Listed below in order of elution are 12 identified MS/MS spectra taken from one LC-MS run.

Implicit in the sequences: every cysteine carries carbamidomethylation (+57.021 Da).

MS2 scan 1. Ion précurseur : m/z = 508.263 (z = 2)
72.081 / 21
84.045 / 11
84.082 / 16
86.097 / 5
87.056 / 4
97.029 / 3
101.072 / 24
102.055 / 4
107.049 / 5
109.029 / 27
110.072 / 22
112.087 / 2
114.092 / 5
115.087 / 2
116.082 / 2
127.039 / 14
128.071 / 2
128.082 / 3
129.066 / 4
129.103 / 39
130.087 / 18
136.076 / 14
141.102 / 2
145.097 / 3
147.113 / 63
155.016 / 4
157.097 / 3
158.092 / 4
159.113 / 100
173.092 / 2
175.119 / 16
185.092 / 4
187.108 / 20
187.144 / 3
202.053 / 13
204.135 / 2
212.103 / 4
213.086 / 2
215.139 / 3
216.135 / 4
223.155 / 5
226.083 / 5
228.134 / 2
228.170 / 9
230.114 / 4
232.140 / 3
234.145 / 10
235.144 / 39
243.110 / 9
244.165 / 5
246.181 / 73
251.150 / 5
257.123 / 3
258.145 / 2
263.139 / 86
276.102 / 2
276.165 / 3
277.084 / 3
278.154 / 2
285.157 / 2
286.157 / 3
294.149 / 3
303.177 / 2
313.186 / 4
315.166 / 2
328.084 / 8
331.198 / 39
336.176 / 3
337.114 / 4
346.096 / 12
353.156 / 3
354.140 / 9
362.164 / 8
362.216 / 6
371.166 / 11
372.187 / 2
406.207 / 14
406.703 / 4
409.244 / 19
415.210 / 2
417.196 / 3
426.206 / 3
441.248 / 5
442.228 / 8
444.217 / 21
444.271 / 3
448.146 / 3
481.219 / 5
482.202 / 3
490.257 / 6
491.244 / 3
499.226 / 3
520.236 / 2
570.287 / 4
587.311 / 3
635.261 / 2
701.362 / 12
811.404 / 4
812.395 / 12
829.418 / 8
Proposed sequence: SVQNQQPSK
Estimated confidence: 99%
Competing matches: none in contention
Fragment assignments: 72.081 [V immonium]; 84.045 [Q-17 immonium]; 84.082 [K-17 immonium]; 87.056 [N immonium]; 101.072 [Q immonium]; 129.103 [y1-18]; 130.087 [y1-17]; 147.113 [y1]; 159.113 [a2]; 187.108 [b2]; 216.135 [y2-18]; 234.145 [y2]; 285.157 [y5-18^2+]; 313.186 [y3-18]; 315.166 [b3]; 331.198 [y3]; 371.166 [internal QNQ]; 406.207 [y7-18^2+]; 406.703 [y7-17^2+]; 415.210 [y7^2+]; 441.248 [y4-18]; 442.228 [y4-17]; 499.226 [internal QNQQ]; 570.287 [y5-17]; 587.311 [y5]; 701.362 [y6]; 811.404 [y7-18]; 812.395 [y7-17]; 829.418 [y7]

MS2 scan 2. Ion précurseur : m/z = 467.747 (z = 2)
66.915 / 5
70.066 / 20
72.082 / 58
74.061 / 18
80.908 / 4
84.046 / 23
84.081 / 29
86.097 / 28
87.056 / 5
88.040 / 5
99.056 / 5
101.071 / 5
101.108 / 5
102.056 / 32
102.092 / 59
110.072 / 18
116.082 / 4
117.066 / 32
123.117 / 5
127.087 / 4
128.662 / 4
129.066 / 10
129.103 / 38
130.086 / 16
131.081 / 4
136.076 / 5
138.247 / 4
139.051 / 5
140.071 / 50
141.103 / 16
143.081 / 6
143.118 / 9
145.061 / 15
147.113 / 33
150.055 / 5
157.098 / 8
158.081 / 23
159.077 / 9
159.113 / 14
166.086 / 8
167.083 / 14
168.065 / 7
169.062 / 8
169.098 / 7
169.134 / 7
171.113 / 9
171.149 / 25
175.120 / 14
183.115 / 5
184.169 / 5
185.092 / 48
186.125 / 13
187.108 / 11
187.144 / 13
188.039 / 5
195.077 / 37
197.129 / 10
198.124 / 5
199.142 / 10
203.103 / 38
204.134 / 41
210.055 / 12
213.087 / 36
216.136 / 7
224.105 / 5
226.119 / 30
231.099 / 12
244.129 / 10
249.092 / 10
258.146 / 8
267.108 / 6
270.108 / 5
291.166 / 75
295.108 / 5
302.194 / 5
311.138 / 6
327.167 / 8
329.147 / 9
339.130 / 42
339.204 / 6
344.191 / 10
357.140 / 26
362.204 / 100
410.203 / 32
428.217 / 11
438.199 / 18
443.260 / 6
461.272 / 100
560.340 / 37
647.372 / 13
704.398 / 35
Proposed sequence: ETGSVVASGK
Estimated confidence: 99%
Competing matches: none in contention
Fragment assignments: 72.082 [V immonium]; 74.061 [T immonium]; 84.046 [E-18 immonium]; 84.081 [K-17 immonium]; 101.108 [K immonium]; 102.056 [a1]; 117.066 [internal GS-28]; 129.103 [y1-18]; 130.086 [y1-17]; 131.081 [internal TG-28]; 143.118 [internal VA-28]; 145.061 [internal GS]; 147.113 [y1]; 159.077 [internal TG]; 171.113 [internal VA]; 171.149 [internal VV-28]; 186.125 [y2-18]; 187.108 [y2-17]; 199.142 [internal VV]; 203.103 [a2]; 204.134 [y2]; 213.087 [b2-18]; 226.119 [internal GSV-18]; 231.099 [b2]; 244.129 [internal GSV]; 258.146 [internal VAS]; 270.108 [b3-18]; 291.166 [y3]; 344.191 [y4-18]; 357.140 [b4-18]; 362.204 [y4]; 443.260 [y5-18]; 461.272 [y5]; 560.340 [y6]; 647.372 [y7]; 704.398 [y8]

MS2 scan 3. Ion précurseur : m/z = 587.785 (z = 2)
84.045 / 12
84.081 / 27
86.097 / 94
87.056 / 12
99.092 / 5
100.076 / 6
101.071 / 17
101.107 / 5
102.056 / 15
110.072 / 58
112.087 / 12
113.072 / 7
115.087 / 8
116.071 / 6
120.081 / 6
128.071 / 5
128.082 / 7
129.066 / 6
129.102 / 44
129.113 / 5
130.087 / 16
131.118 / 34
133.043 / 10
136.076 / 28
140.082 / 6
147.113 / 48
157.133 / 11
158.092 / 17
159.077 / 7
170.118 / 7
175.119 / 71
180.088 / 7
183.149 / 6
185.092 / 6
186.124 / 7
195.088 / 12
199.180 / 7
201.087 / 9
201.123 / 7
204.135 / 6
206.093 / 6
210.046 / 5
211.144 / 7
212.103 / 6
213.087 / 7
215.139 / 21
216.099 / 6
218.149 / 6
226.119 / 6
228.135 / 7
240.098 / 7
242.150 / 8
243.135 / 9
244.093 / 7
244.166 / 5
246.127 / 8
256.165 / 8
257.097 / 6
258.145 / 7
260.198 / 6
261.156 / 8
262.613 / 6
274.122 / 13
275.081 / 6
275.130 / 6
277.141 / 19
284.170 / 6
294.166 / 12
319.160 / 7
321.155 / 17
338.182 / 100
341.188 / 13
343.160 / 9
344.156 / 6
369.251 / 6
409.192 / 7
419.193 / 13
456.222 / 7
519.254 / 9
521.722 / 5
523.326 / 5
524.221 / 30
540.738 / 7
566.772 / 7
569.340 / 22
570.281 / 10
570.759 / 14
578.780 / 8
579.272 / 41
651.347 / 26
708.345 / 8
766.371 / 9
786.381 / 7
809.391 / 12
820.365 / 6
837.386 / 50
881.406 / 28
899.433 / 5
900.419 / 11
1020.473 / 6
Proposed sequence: HRDDLAEYR
Estimated confidence: 99%
Competing matches: none in contention
Fragment assignments: 84.045 [E-18 immonium]; 86.097 [L/I immonium]; 102.056 [E immonium]; 110.072 [H immonium]; 112.087 [R-17 immonium]; 129.113 [R immonium]; 136.076 [Y immonium]; 158.092 [y1-17]; 175.119 [y1]; 201.087 [internal AE]; 262.613 [b4^2+]; 277.141 [b2-17]; 294.166 [b2]; 319.160 [b5^2+]; 321.155 [y2-17]; 338.182 [y2]; 409.192 [b3]; 419.193 [b7^2+]; 519.254 [y8^2+]; 524.221 [b4]; 578.780 [parent-18^2+]; 579.272 [parent-17^2+]; 651.347 [y5]; 708.345 [b6]; 766.371 [y6]; 809.391 [a7]; 820.365 [b7-17]; 837.386 [b7]; 881.406 [y7]; 1020.473 [y8-17]

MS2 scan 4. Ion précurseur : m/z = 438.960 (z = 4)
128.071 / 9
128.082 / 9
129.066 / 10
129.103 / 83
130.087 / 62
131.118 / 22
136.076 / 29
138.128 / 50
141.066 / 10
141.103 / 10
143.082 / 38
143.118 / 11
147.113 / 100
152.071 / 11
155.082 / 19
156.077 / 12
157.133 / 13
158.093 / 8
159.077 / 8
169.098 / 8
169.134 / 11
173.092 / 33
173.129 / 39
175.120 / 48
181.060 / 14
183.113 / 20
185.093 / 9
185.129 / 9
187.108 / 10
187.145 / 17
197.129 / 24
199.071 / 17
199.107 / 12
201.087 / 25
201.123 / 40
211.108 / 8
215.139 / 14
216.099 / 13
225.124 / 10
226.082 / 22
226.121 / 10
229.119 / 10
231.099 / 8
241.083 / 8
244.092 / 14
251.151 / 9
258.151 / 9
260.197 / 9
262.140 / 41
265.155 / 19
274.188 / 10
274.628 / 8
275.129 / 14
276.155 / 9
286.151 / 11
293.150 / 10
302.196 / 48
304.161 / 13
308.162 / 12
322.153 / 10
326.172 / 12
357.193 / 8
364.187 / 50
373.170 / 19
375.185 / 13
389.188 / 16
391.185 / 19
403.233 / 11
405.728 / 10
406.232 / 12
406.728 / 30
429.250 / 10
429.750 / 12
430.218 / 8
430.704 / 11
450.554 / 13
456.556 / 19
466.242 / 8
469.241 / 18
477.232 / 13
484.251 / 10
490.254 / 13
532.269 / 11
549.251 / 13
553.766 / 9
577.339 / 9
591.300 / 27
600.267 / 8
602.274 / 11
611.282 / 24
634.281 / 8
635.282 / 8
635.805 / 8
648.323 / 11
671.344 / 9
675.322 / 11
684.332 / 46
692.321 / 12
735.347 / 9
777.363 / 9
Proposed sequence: AAENPADREAHTVEDK
Estimated confidence: 99%
Competing matches: none in contention
Fragment assignments: 129.103 [y1-18]; 130.087 [y1-17]; 143.082 [b2]; 147.113 [y1]; 262.140 [y2]; 373.170 [y3-18]; 391.185 [y3]; 456.556 [y12^3+]; 490.254 [y4]; 591.300 [y5]; 635.805 [y11^2+]; 675.322 [y12-18^2+]; 684.332 [y12^2+]

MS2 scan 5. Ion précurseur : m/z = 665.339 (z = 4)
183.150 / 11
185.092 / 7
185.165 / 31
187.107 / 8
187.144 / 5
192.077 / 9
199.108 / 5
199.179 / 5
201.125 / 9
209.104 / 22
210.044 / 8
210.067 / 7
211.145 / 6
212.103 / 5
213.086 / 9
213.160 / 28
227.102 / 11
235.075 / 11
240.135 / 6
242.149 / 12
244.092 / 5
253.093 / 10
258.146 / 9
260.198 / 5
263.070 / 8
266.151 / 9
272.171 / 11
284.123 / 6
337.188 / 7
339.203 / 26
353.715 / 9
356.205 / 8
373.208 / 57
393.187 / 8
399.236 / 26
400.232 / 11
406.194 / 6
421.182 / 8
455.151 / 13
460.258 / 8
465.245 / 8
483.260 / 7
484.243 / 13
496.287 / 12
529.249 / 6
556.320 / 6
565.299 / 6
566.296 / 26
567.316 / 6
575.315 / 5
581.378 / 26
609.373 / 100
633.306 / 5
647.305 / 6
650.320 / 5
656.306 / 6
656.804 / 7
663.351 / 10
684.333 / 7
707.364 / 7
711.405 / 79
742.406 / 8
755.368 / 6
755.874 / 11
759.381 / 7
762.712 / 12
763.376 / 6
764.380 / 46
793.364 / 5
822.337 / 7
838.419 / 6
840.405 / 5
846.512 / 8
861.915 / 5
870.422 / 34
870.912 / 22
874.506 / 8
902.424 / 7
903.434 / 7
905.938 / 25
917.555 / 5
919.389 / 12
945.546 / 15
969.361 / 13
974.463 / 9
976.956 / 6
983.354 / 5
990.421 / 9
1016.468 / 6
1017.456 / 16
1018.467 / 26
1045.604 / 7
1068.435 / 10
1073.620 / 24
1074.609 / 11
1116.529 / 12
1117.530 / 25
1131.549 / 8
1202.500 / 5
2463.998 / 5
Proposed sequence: RIEPLPPAAQHDSDPDAHPIQPEK
Estimated confidence: 99%
Competing matches: none in contention
Fragment assignments: 183.150 [internal PL-28]; 185.092 [internal DP-28]; 187.107 [y3^2+]; 199.108 [internal EP-28]; 209.104 [internal AH]; 211.145 [internal PL]; 213.086 [internal DP]; 227.102 [internal EP]; 240.135 [b4-17^2+]; 242.149 [internal IQ]; 253.093 [internal HD]; 258.146 [y2-18]; 266.151 [internal PPA]; 284.123 [internal PDA]; 337.188 [internal PPAA]; 339.203 [internal PIQ]; 353.715 [b6^2+]; 356.205 [y6^2+]; 373.208 [y3]; 399.236 [b3]; 421.182 [internal PDAH]; 455.151 [internal HDSD]; 460.258 [y8^2+]; 465.245 [internal PPAAQ]; 483.260 [y4-18]; 484.243 [y4-17]; 496.287 [b4]; 529.249 [y14^3+]; 565.299 [internal PIQPE]; 566.296 [y10^2+]; 581.378 [a5]; 609.373 [b5]; 663.351 [b12^2+]; 711.405 [y6]; 755.368 [b14-18^2+]; 755.874 [b14-17^2+]; 762.712 [b21^3+]; 764.380 [b14^2+]; 793.364 [y14^2+]; 861.915 [b16-17^2+]; 870.422 [b16^2+]; 874.506 [b8]; 905.938 [b17^2+]; 917.555 [a9]; 945.546 [b9]; 974.463 [b18^2+]; 976.956 [y18^2+]; 1016.468 [y19-18^2+]; 1073.620 [b10]

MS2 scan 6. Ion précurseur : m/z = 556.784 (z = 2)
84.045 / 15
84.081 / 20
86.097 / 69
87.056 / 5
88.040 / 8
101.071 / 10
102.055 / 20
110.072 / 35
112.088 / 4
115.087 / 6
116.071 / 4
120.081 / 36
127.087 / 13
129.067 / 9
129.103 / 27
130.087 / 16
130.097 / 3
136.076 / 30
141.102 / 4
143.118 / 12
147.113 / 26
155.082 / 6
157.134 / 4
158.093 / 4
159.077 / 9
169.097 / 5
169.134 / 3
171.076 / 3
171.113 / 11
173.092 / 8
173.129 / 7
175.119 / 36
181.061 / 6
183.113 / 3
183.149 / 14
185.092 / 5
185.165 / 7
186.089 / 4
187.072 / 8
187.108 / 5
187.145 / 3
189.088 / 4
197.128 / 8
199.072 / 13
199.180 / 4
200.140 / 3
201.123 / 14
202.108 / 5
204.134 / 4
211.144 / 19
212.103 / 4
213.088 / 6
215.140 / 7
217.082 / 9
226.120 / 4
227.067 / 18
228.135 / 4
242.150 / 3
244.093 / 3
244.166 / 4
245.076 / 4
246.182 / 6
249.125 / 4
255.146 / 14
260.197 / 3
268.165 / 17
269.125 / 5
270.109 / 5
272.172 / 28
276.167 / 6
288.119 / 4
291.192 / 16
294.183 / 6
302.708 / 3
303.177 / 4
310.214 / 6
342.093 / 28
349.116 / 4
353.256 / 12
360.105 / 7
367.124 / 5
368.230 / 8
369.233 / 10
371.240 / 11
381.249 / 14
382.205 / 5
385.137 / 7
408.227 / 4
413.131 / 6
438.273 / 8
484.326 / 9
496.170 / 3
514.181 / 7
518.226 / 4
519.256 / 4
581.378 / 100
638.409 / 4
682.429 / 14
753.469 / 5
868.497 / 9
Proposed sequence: EDDATPLVPR
Estimated confidence: 99%
Competing matches: none in contention
Fragment assignments: 84.045 [E-18 immonium]; 86.097 [L/I immonium]; 88.040 [D immonium]; 102.055 [a1]; 112.088 [R-17 immonium]; 158.093 [y1-17]; 175.119 [y1]; 217.082 [a2]; 227.067 [b2-18]; 245.076 [b2]; 255.146 [y2-17]; 270.109 [internal DAT-18]; 272.172 [y2]; 288.119 [internal DAT]; 291.192 [y5^2+]; 310.214 [internal PLV]; 342.093 [b3-18]; 360.105 [b3]; 368.230 [y7-18^2+]; 371.240 [y3]; 413.131 [b4-18]; 484.326 [y4]; 514.181 [b5-18]; 581.378 [y5]; 682.429 [y6]; 753.469 [y7]; 868.497 [y8]

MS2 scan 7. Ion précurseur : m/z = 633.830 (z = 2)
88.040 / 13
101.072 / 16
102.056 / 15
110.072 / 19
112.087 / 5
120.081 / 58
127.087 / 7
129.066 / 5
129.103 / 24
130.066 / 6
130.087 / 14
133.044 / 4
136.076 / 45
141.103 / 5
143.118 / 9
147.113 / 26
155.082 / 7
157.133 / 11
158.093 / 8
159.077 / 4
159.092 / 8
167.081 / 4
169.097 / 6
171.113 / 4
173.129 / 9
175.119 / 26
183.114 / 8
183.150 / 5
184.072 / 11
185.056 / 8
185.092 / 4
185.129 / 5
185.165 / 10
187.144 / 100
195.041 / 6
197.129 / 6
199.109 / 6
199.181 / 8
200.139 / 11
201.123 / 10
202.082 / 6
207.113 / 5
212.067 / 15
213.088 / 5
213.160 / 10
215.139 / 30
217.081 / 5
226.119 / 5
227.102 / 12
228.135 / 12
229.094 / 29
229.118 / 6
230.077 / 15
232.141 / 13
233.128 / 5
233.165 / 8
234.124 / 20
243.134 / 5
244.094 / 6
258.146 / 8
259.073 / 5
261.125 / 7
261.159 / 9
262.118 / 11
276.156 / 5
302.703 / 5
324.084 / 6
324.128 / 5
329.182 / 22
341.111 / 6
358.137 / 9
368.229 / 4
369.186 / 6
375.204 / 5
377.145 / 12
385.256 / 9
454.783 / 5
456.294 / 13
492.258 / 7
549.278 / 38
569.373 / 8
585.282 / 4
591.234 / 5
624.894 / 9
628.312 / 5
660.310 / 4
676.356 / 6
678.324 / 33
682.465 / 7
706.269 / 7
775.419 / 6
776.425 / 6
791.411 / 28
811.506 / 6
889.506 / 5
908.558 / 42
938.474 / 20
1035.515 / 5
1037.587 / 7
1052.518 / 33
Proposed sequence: TINFIEGPYGR
Estimated confidence: 99%
Competing matches: none in contention
Fragment assignments: 102.056 [E immonium]; 112.087 [R-17 immonium]; 120.081 [F immonium]; 136.076 [Y immonium]; 158.093 [y1-17]; 175.119 [y1]; 187.144 [a2]; 197.129 [b2-18]; 215.139 [b2]; 232.141 [y2]; 329.182 [b3]; 375.204 [internal INF]; 492.258 [y4]; 549.278 [y5]; 660.310 [y6-18]; 678.324 [y6]; 791.411 [y7]; 938.474 [y8]; 1035.515 [b9]; 1052.518 [y9]

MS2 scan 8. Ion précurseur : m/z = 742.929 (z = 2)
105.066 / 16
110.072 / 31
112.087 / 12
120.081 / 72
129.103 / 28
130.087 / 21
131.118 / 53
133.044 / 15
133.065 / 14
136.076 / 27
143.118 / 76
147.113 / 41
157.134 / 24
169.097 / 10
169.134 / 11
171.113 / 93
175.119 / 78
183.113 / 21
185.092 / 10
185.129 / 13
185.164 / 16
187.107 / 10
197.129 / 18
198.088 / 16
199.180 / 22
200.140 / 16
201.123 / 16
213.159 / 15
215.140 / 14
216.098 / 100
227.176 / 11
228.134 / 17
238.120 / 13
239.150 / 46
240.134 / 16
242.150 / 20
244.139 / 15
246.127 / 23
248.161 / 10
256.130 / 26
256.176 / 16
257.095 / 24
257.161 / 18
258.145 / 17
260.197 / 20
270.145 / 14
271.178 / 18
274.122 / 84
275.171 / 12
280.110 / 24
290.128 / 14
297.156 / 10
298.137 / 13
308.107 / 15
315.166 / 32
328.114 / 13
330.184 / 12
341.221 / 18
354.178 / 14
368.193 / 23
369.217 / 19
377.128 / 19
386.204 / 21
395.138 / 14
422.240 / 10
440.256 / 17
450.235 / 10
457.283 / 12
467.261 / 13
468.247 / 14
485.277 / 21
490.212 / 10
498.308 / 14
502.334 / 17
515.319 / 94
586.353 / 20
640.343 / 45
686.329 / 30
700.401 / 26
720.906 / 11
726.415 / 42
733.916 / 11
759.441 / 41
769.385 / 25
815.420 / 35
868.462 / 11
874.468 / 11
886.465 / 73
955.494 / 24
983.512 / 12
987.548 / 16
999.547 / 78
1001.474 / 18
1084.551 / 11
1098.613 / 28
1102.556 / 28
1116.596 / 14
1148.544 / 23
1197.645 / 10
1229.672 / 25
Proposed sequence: VRIELDQETLLR
Estimated confidence: 99%
Competing matches: none in contention
Fragment assignments: 112.087 [R-17 immonium]; 175.119 [y1]; 239.150 [b2-17]; 256.176 [b2]; 271.178 [y2-17]; 485.277 [y8-18^2+]; 498.308 [b4]; 502.334 [y4]; 726.415 [b6]; 733.916 [parent-18^2+]; 759.441 [y6]; 874.468 [y7]; 983.512 [b8]; 987.548 [y8]; 1084.551 [b9]; 1116.596 [y9]; 1197.645 [b10]; 1229.672 [y10]

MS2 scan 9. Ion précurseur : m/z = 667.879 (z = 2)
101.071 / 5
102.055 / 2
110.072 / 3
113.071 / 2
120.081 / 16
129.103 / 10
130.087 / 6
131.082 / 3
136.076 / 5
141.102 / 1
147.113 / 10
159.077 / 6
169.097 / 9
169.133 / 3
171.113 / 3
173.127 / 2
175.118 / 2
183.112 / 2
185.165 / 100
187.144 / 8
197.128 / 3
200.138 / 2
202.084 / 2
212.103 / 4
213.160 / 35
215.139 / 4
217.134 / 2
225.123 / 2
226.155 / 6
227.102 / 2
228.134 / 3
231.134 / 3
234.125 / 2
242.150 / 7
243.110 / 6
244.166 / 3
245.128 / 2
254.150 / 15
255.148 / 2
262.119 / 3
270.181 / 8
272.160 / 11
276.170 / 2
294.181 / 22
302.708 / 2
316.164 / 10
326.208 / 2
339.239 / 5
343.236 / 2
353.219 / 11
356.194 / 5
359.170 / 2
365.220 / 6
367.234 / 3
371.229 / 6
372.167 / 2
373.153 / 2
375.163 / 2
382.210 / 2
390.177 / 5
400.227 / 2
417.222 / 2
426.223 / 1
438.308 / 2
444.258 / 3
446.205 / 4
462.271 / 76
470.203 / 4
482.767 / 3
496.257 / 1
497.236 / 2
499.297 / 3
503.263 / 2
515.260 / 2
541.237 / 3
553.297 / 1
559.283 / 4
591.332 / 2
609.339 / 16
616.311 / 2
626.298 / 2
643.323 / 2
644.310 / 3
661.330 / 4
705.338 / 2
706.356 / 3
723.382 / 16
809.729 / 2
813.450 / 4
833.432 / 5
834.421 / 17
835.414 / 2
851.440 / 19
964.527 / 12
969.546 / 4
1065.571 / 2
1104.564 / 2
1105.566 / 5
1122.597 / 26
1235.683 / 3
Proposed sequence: VLGTIQNFPAFK
Estimated confidence: 99%
Competing matches: none in contention
Fragment assignments: 101.071 [Q immonium]; 120.081 [F immonium]; 129.103 [y1-18]; 130.087 [y1-17]; 131.082 [internal GT-28]; 141.102 [internal PA-28]; 147.113 [y1]; 159.077 [internal GT]; 169.097 [internal PA]; 171.113 [internal LG]; 185.165 [a2]; 187.144 [internal TI-28]; 197.128 [internal TI-18]; 213.160 [b2]; 215.139 [internal TI]; 217.134 [internal FP-28]; 234.125 [internal NF-28]; 242.150 [internal IQ]; 243.110 [internal QN]; 245.128 [internal FP]; 254.150 [internal LGT-18]; 262.119 [internal NF]; 270.181 [b3]; 272.160 [internal LGT]; 276.170 [y2-18]; 294.181 [y2]; 316.164 [internal FPA]; 343.236 [a4]; 353.219 [b4-18]; 356.194 [internal IQN]; 359.170 [internal NFP]; 365.220 [y3]; 371.229 [b4]; 390.177 [internal QNF]; 426.223 [y7^2+]; 444.258 [y4-18]; 462.271 [y4]; 482.767 [y8^2+]; 503.263 [internal IQNF]; 609.339 [y5]; 706.356 [y6-17]; 723.382 [y6]; 834.421 [y7-17]; 851.440 [y7]; 964.527 [y8]; 1065.571 [y9]; 1105.566 [y10-17]; 1122.597 [y10]; 1235.683 [y11]

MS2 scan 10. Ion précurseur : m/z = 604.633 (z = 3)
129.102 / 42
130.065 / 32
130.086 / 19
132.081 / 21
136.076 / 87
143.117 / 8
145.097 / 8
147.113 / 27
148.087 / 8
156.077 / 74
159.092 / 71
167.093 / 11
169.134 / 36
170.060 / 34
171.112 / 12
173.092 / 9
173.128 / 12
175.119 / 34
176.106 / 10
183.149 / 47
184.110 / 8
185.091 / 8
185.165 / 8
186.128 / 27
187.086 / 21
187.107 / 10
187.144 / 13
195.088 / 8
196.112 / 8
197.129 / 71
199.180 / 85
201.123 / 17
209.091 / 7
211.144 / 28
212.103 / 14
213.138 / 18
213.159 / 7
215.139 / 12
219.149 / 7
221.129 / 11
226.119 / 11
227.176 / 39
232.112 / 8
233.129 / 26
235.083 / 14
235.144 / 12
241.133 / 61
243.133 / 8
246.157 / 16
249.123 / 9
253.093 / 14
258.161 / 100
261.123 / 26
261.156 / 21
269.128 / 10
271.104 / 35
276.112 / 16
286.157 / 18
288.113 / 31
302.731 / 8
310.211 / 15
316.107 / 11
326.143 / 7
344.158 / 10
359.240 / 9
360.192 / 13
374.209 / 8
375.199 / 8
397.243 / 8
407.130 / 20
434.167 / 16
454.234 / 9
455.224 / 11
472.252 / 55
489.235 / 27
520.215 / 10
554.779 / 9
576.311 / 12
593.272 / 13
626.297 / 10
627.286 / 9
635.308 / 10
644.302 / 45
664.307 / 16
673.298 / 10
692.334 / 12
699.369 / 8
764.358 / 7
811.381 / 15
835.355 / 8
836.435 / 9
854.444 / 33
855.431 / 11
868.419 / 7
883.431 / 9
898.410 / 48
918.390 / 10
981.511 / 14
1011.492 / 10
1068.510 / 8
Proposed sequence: WVFTTEGHPLPIYDH
Estimated confidence: 99%
Competing matches: none in contention
Fragment assignments: 136.076 [Y immonium]; 156.077 [y1]; 159.092 [W immonium]; 253.093 [y2-18]; 258.161 [a2]; 271.104 [y2]; 286.157 [b2]; 374.209 [internal PIY]; 434.167 [y3]; 489.235 [internal PIYD]; 626.297 [y5-18]; 635.308 [b5]; 644.302 [y5]; 699.369 [internal PLPIYD]; 764.358 [b6]; 836.435 [y7-18]; 854.444 [y7]

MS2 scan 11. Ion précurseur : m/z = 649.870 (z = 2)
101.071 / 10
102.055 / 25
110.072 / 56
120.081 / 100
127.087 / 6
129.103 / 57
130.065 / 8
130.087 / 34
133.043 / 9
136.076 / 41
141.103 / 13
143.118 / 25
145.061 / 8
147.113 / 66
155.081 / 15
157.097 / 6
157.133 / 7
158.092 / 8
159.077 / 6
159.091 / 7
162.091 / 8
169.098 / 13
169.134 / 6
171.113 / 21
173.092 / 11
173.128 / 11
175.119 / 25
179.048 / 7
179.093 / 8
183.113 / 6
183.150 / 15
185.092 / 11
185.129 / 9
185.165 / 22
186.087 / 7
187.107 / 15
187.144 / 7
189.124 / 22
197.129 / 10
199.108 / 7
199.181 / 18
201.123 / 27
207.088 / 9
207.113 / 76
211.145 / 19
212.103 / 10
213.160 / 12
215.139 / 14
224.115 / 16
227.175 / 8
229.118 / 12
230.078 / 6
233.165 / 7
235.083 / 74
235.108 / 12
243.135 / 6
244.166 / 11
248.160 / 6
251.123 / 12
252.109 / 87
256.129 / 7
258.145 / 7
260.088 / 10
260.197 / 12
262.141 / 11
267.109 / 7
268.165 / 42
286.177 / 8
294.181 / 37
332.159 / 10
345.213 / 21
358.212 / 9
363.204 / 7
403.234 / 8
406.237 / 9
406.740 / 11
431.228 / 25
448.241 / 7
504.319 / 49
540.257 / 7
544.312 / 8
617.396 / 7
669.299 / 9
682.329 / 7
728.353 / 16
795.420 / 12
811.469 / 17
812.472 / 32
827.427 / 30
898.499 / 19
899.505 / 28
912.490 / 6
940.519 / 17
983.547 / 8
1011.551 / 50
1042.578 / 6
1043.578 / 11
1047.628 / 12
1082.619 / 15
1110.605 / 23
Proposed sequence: NHPSFVIPIFK
Estimated confidence: 95%
Competing matches: none in contention
Fragment assignments: 110.072 [H immonium]; 120.081 [F immonium]; 129.103 [y1-18]; 130.087 [y1-17]; 147.113 [y1]; 224.115 [a2]; 235.083 [b2-17]; 252.109 [b2]; 294.181 [y2]; 332.159 [internal PSF]; 358.212 [internal PIF]; 431.228 [internal PSFV]; 504.319 [y4]; 544.312 [internal PSFVI]; 617.396 [y5]; 682.329 [b6]; 795.420 [b7]; 1047.628 [y9]

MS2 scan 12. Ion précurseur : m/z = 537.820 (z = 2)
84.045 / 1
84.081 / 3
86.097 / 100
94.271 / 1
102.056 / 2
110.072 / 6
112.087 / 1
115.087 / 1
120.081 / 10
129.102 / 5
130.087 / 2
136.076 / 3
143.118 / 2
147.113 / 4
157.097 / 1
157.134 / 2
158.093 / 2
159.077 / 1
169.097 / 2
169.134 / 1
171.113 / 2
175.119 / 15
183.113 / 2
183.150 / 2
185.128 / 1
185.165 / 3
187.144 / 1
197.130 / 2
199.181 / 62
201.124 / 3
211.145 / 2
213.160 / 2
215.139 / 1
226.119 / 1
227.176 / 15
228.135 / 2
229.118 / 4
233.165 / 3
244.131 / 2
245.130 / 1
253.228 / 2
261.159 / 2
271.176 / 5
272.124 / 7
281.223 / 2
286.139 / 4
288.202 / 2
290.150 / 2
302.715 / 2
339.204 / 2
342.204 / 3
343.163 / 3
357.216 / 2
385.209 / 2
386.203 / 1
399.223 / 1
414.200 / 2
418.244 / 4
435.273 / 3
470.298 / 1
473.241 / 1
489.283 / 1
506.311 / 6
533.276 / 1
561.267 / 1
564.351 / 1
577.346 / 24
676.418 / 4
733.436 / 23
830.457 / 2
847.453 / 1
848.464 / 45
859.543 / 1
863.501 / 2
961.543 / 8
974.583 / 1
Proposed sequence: LLDGVAAFIR
Estimated confidence: 99%
Competing matches: none in contention
Fragment assignments: 86.097 [L/I immonium]; 112.087 [R-17 immonium]; 120.081 [F immonium]; 129.102 [internal GV-28]; 143.118 [internal VA-28]; 157.097 [internal GV]; 158.093 [y1-17]; 171.113 [internal VA]; 175.119 [y1]; 199.181 [a2]; 201.124 [internal LD-28]; 227.176 [b2]; 228.135 [internal GVA]; 229.118 [internal LD]; 233.165 [internal FI-28]; 261.159 [internal FI]; 271.176 [y2-17]; 272.124 [internal DGV]; 286.139 [internal LDG]; 288.202 [y2]; 290.150 [internal AAF]; 342.204 [b3]; 343.163 [internal DGVA]; 385.209 [internal LDGV]; 399.223 [b4]; 418.244 [y3-17]; 435.273 [y3]; 489.283 [y4-17]; 506.311 [y4]; 577.346 [y5]; 676.418 [y6]; 733.436 [y7]; 830.457 [y8-18]; 848.464 [y8]; 961.543 [y9]

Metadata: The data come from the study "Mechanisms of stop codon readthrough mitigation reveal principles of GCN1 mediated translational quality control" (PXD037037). Organisms in this study: Caenorhabditis elegans and Homo sapiens. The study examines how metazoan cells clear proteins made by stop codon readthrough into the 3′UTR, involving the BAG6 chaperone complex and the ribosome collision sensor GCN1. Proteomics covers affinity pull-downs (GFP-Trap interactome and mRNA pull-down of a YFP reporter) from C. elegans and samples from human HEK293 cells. Proteolysis was carried out with trypsin. The peptide ions were fragmented by HCD; the mass spectrometer was Q Exactive HF.